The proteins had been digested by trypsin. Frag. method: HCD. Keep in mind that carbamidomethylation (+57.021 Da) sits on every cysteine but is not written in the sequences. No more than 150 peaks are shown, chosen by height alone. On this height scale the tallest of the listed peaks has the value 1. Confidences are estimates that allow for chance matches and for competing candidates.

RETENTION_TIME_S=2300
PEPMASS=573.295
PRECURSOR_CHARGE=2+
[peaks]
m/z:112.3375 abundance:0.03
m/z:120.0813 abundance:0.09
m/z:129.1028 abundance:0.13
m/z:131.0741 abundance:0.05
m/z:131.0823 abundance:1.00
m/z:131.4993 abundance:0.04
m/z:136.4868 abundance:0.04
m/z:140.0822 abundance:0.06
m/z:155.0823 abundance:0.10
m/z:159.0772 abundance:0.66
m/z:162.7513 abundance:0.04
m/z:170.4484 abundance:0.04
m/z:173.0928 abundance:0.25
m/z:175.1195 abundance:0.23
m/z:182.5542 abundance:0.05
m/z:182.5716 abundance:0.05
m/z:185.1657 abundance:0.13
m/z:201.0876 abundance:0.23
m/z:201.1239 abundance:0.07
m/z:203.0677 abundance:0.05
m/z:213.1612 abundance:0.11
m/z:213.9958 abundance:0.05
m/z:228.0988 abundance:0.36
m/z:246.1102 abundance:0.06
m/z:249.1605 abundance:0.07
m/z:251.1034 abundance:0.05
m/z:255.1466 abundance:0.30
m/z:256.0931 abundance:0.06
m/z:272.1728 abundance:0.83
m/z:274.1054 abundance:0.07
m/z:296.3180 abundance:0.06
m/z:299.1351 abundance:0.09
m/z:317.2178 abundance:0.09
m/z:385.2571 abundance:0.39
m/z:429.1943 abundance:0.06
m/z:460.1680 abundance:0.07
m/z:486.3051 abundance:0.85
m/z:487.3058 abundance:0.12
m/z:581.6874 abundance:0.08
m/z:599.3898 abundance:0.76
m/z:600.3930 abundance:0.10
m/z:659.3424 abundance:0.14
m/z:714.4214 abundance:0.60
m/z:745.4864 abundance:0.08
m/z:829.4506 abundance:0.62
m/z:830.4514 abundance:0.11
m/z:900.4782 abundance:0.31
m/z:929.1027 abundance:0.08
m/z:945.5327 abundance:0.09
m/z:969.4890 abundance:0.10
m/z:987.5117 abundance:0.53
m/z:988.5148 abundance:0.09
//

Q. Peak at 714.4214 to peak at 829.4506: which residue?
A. With a residue mass of 115.0269, aspartate (D) matches the gap of 115.0292.

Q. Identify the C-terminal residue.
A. Arginine, symbol R.

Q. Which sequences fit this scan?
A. SASADN[Deamidated]LTLPR, 99%

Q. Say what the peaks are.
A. y1 175.1195, y2 272.1728, y3 385.2571, y4 486.3051, y5 599.3898, y6 714.4214, y7 829.4506, y8 900.4782, y9 987.5117, b2 159.0772, b3 246.1102, y2-NH3 255.1466, b3-H2O 228.0988, b4-H2O 299.1351, a2 131.0823, int(SAD-H2O) 256.0931, int(SAD) 274.1054, y4 iso1 487.3058, y5 iso1 600.3930, y7 iso1 830.4514, y9 iso1 988.5148

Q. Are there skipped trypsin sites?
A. Missed cleavages: none.

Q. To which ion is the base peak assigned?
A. m/z 131.0823 is labelled a2, which refers to the first 2 residues (SA), charge 1+, minus CO.